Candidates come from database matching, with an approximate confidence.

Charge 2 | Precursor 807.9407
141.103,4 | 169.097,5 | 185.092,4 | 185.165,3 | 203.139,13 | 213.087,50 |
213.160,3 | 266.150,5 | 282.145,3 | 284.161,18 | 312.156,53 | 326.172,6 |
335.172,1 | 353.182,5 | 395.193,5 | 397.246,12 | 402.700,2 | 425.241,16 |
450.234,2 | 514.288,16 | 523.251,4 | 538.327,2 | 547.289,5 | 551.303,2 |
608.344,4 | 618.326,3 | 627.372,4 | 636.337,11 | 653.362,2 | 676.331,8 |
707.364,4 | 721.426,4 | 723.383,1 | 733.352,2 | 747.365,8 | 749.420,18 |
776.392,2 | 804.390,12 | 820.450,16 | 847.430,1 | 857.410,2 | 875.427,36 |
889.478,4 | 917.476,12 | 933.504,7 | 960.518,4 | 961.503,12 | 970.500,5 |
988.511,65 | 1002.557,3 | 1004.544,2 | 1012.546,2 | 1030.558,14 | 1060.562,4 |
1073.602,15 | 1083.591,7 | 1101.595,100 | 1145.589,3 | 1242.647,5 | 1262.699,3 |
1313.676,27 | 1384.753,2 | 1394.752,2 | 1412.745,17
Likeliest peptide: APPSPPAEGALLPDVIA
Certainty: 99%
Monoisotopic mass: 1613.8665 Da
Share of listed intensity explained: 75%
Peak assignments: 141.103 [a2+], 169.097 [b2+], 185.092 [int PS], 185.165 [int VI-CO], 203.139 [y2+], 213.087 [int PD], 213.160 [int VI], 266.150 [b3+], 282.145 [int PPS], 312.156 [int PDV], 326.172 [int LPD], 335.172 [b4-H2O+], 353.182 [b4+], 395.193 [int PPAE], 425.241 [int LPDV], 450.234 [b5+], 514.288 [y5+], 523.251 [int PPAEGA], 547.289 [b6+], 618.326 [b7+], 627.372 [y6+], 747.365 [b8+], 776.392 [a9+], 804.390 [b9+], 847.430 [a10+], 857.410 [b10-H2O+], 875.427 [b10+], 960.518 [a11+], 970.500 [b11-H2O+], 988.511 [b11+], 1073.602 [a12+], 1083.591 [b12-H2O+], 1101.595 [b12+], 1262.699 [y13+], 1313.676 [b14+], 1384.753 [a15+], 1412.745 [b15+]

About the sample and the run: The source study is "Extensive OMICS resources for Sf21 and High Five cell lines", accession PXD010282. The study covers Spodoptera frugiperda and Trichoplusia ni. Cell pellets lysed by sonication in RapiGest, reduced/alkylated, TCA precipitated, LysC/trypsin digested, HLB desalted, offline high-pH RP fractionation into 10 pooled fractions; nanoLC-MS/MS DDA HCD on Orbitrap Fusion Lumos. Sample details: strain: High Five; material: cells; extract: tryptic peptides, high pH reversed-phase prefractionated; method: MaxQuant Andromeda peak list, HCD FTMS. Proteins were digested with trypsin. Multiply charged fragments may be listed at their singly charged m/z, since the data were charge-deconvoluted.